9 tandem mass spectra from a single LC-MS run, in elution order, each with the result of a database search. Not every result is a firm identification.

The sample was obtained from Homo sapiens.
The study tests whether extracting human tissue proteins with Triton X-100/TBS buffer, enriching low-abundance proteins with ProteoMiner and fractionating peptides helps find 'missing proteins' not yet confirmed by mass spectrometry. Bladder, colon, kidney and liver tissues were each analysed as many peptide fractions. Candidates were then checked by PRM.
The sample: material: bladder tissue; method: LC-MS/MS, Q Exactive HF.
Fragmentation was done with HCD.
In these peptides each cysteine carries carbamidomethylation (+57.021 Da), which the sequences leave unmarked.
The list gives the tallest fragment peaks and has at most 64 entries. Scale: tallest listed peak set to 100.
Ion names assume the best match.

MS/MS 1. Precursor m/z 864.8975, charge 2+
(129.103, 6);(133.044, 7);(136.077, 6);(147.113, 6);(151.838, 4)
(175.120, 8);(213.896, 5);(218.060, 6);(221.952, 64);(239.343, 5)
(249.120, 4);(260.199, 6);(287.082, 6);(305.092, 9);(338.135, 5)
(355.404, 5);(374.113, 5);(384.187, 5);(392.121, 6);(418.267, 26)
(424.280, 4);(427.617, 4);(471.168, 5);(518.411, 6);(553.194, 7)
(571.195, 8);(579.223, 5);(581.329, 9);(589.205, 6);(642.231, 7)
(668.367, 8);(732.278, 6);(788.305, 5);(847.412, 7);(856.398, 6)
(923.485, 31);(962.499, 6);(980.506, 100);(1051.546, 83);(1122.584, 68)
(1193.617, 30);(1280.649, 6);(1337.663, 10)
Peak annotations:
ion	m/z
y1	147.113
y2	260.199
y4	418.267
y5	581.329
y6	668.367
y9	923.485
y10	980.506
y11	1051.546
y12	1122.584
y13	1193.617
y14	1280.649
y15	1337.663
b4	392.121
y1-H2O	129.103
y10-H2O	962.499
b4-H2O	374.113
b7-H2O	589.205
b10-H2O	788.305
int. CG	218.060
int. SCG-H2O	287.082
int. SCG	305.092
imm. C(cam)	133.044
imm. Y	136.077
Proposed peptide: GSSCGSAAAGGPTSYGTLK
Estimated confidence: near certain

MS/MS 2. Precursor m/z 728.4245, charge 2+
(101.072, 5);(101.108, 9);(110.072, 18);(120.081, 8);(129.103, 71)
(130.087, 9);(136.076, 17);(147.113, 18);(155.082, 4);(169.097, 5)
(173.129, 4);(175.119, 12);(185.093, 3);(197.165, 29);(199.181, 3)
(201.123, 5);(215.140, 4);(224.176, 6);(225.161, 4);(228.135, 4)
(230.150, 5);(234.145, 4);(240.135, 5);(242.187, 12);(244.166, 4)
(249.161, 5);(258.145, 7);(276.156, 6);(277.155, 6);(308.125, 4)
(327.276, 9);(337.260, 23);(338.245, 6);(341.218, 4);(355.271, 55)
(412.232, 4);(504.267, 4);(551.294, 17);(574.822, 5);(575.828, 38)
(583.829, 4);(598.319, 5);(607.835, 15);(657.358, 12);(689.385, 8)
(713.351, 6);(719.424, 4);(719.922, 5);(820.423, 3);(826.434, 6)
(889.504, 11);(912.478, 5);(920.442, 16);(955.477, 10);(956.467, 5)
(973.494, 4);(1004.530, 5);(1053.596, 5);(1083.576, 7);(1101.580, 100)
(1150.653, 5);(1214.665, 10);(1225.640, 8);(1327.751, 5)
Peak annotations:
ion	m/z
y1	147.113
y2	276.156
y4	504.267
y6	689.385
y8	889.504
y9	1004.530
y10	1101.580
y10++	551.294
y11	1214.665
y11++	607.835
y12	1327.751
b2	242.187
b3	355.271
y1-H2O	129.103
y1-NH3	130.087
y2-H2O	258.145
y10-H2O	1083.576
b2-H2O	224.176
b2-NH3	225.161
b3-H2O	337.260
b3-NH3	338.245
a1	101.108
a3	327.276
prec-H2O++	719.424
int. SI-CO	173.129
int. SI	201.123
int. PDSIGK	598.319
prec-H2O++ isotope	719.922
Proposed peptide: KLIPDSIGKDIEK
Estimated confidence: near certain

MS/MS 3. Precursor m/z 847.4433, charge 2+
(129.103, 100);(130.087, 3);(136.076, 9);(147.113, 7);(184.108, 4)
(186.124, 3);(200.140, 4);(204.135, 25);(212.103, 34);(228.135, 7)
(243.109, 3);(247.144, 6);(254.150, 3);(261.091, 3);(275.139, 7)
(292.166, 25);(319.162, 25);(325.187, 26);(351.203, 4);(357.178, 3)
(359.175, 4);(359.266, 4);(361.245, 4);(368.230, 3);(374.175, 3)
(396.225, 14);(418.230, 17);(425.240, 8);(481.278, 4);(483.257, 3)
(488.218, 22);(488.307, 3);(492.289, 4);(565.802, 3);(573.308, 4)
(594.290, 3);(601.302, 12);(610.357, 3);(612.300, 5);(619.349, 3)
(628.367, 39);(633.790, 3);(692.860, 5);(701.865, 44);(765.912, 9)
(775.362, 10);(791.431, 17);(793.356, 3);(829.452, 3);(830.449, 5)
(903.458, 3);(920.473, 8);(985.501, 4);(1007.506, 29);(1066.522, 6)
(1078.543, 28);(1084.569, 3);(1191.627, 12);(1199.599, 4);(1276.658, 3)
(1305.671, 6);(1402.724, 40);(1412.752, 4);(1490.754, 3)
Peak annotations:
ion	m/z
y1	147.113
y2	204.135
y3	319.162
y4	418.230
y6	628.367
y7	791.431
y8	920.473
y9	1007.506
y10	1078.543
y11	1191.627
y12	1305.671
y13	1402.724
y13++	701.865
y14++	765.912
b2	292.166
b8	903.458
b9	1066.522
b11	1276.658
b13	1490.754
y1-H2O	129.103
y1-NH3	130.087
y2-H2O	186.124
y6-H2O	610.357
y13-H2O++	692.860
b2-NH3	275.139
int. PN-CO	184.108
int. NL-CO	200.140
int. PN	212.103
int. NL	228.135
int. PNL	325.187
int. PNLA	396.225
int. PIVD	425.240
int. PNLAS	483.257
int. PNLASE	612.300
imm. Y	136.076
Proposed peptide: YKPNLASEYPIVDGK
Estimated confidence: near certain

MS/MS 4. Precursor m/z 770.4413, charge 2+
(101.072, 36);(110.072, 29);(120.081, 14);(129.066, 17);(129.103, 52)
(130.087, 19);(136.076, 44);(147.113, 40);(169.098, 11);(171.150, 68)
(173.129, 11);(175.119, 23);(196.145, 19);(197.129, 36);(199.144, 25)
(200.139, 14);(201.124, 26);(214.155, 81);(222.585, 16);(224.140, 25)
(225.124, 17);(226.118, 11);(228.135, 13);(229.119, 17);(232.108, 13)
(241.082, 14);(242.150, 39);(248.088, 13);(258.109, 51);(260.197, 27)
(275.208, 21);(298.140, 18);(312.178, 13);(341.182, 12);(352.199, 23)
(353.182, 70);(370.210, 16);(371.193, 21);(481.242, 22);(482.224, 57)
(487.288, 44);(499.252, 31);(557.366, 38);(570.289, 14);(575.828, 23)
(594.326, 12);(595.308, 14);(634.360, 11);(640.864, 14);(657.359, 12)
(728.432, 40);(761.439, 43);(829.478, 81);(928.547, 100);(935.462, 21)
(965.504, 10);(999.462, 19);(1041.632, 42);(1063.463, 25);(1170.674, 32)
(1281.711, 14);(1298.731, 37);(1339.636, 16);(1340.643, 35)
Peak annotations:
ion	m/z
y1	147.113
y2	260.197
y5	557.366
y7	728.432
y8	829.478
y9	928.547
y10	1041.632
y11	1170.674
y12	1298.731
b2	242.150
b3	370.210
b4	499.252
y1-H2O	129.103
y1-NH3	130.087
y12-NH3	1281.711
y12-H2O++	640.864
b2-H2O	224.140
b2-NH3	225.124
b3-H2O	352.199
b3-NH3	353.182
b4-H2O	481.242
b4-NH3	482.224
b5-H2O	594.326
b5-NH3	595.308
b9-H2O	965.504
a1	101.072
a2	214.155
prec-H2O++	761.439
int. VT-CO	173.129
int. VT	201.124
int. QE	258.109
int. IQE	371.193
Proposed peptide: QIQEIVTGNPTVIK
Estimated confidence: near certain

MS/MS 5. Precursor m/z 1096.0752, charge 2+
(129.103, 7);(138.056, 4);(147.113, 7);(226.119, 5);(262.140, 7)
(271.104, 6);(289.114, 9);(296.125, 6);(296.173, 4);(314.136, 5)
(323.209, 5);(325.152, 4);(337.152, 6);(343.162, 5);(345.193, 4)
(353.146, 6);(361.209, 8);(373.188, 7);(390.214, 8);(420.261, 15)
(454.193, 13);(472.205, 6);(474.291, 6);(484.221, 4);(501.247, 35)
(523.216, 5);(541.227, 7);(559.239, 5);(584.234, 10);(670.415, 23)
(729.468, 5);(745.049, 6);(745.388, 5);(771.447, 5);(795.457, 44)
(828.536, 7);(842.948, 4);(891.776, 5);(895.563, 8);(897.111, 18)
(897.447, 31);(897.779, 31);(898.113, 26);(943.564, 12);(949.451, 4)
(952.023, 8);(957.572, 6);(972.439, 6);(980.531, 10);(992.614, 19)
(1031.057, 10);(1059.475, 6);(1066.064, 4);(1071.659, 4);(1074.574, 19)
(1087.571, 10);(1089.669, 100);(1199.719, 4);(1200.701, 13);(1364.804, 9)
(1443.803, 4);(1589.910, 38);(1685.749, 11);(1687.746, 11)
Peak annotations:
ion	m/z
y1	147.113
y2	262.140
y3	361.209
y4	474.291
y6	670.415
y8	895.563
y9	992.614
y10	1089.669
y12	1364.804
y15	1589.910
y15++	795.457
y18++	952.023
y19++	980.531
y20++	1031.057
b3	289.114
y1-H2O	129.103
y10-H2O	1071.659
y11-H2O	1199.719
y11-NH3	1200.701
b3-H2O	271.104
b6-H2O	584.234
prec-NH3++	1087.571
int. QP	226.119
int. PSE-H2O	296.125
int. PSE	314.136
int. PPK	323.209
int. TGPS	343.162
int. FQP	373.188
int. PPPK	420.261
int. PGAFQ	501.247
Proposed peptide: (+43.01)-STGPSEPGAFQPPPKPVIVDK
Estimated confidence: near certain

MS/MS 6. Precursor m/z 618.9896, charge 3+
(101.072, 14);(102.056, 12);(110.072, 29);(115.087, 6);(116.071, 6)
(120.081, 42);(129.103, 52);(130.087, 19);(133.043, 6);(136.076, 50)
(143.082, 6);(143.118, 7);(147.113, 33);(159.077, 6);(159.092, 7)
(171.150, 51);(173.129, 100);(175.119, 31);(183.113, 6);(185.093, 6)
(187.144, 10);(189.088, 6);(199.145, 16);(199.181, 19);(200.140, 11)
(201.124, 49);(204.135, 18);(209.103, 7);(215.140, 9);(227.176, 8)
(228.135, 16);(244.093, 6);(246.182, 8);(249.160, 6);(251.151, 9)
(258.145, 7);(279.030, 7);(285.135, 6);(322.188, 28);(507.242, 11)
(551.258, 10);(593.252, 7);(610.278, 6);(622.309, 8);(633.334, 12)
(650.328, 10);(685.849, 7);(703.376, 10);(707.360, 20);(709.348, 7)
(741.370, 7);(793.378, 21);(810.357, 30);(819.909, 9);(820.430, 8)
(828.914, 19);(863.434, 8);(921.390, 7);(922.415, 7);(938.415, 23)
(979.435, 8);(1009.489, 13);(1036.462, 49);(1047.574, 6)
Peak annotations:
ion	m/z
y1	147.113
y2	204.135
y5	507.242
y7	707.360
y10	1047.574
y13++	685.849
y16++	828.914
b2	199.145
y1-H2O	129.103
y1-NH3	130.087
y14-NH3++	741.370
y16-H2O++	819.909
a2	171.150
int. VGT	258.145
imm. Q	101.072
imm. H	110.072
Proposed peptide: VVGTQN(+0.98)AHNLITVSTDGK
Estimated confidence: likely
Runners-up: VVGTQNAHN(+0.98)LITVSTDGK, long shot
These differ only in where the modification sits.

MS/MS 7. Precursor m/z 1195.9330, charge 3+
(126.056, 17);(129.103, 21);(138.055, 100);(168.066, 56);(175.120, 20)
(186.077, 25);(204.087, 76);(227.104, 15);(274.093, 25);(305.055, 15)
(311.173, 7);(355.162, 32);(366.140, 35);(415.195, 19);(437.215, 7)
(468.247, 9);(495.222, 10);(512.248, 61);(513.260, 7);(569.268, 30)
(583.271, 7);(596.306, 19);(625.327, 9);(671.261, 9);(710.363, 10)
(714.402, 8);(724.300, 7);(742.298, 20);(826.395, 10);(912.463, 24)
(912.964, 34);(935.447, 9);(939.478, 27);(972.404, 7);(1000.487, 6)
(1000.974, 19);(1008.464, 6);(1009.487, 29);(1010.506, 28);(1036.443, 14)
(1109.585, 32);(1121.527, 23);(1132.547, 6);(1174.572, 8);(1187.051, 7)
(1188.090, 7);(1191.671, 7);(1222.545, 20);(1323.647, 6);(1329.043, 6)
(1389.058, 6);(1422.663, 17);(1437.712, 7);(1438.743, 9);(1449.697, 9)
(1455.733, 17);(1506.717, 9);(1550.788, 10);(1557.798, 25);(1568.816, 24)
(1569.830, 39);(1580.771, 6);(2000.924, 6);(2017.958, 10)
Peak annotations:
ion	m/z
y4	415.195
y5	512.248
y6	569.268
y10	1036.443
y12	1222.545
y14	1422.663
y19	2017.958
y19++	1009.487
b7	826.395
b8	939.478
b10	1109.585
b14	1455.733
b15	1568.816
y5-NH3	495.222
y19-NH3	2000.924
y19-NH3++	1000.974
b4-H2O	468.247
b5-NH3	583.271
b12-H2O++	625.327
b14-H2O	1437.712
int. PEQ	355.162
int. PEQIQ	596.306
b15 isotope	1569.830
Proposed peptide: VKEENPEIAVSASTIPEQIQSLSVHDSQGPPNAN
Estimated confidence: very likely

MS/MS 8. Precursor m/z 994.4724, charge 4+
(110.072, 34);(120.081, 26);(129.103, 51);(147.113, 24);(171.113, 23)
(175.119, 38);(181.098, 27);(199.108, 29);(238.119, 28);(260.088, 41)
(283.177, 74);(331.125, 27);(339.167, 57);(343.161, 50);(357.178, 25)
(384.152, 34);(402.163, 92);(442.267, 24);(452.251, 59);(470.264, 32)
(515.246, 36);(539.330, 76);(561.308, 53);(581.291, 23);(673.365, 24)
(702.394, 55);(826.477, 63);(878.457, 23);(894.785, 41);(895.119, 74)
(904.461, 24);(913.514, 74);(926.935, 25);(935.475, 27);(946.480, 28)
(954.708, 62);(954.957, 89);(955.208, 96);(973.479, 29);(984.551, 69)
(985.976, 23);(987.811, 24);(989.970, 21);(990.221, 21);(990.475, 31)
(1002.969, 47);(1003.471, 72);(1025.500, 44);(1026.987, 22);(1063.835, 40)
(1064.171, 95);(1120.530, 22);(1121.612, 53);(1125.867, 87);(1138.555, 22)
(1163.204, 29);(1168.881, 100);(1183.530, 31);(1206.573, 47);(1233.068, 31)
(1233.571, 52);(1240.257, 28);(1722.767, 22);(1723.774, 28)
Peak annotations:
ion	m/z
y1	175.119
y8	826.477
y9	913.514
y10	984.551
y11	1121.612
y11++	561.308
y19++	935.475
y26+++	894.785
y29+++	1025.500
y30+++	1063.835
y31+++	1125.867
y32+++	1168.881
y33+++	1206.573
y34+++	1240.257
y35++++	954.708
b4	357.178
b5	470.264
b3-H2O	238.119
b4-H2O	339.167
b5-H2O	452.251
b6-H2O	581.291
a5	442.267
prec-NH3++++	989.970
int. ASSP	343.161
imm. H	110.072
y26+++ isotope	895.119
y35++++ isotope	954.957
y35++++ 2nd isotope	955.208
prec-NH3++++ isotope	990.221
prec-NH3++++ 2nd isotope	990.475
y30+++ isotope	1064.171
Proposed peptide: TGPTLEWDNYDLREDALDDSVSSSSVHASPLASSPVR via the M+1 peak
Estimated confidence: very likely

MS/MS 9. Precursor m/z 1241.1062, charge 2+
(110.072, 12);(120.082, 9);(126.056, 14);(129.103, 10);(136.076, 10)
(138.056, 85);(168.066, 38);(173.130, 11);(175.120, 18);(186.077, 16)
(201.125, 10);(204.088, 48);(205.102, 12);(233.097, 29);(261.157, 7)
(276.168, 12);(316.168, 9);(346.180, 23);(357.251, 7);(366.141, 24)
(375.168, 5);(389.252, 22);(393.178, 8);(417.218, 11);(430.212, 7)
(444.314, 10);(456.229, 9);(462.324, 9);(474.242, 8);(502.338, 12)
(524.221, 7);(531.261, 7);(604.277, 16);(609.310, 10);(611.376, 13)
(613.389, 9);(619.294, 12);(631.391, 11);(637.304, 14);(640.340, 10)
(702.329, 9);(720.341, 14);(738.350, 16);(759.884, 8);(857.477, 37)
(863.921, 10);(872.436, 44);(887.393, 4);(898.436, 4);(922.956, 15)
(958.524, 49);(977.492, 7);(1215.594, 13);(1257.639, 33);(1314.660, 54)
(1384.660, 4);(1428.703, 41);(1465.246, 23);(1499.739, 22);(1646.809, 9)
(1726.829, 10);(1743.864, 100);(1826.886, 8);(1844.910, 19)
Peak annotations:
ion	m/z
y1	175.120
y2	276.168
y3	389.252
y4	502.338
y7	857.477
y8	958.524
y11	1257.639
y12	1314.660
y13	1428.703
y14	1499.739
y15	1646.809
y16	1743.864
y16++	872.436
y17	1844.910
y17++	922.956
b2	233.097
b3	346.180
b4	417.218
b5	474.242
b6	637.304
b7	738.350
y16-NH3	1726.829
y16-NH3++	863.921
y17-H2O	1826.886
b5-H2O	456.229
b6-H2O	619.294
b7-H2O	720.341
a2	205.102
a6	609.310
int. MLA	316.168
int. AGYT	393.178
int. PFAN	430.212
imm. F	120.082
imm. Y	136.076
Proposed peptide: TMLAGYTPFANGPSDTPEEILTR
Estimated confidence: near certain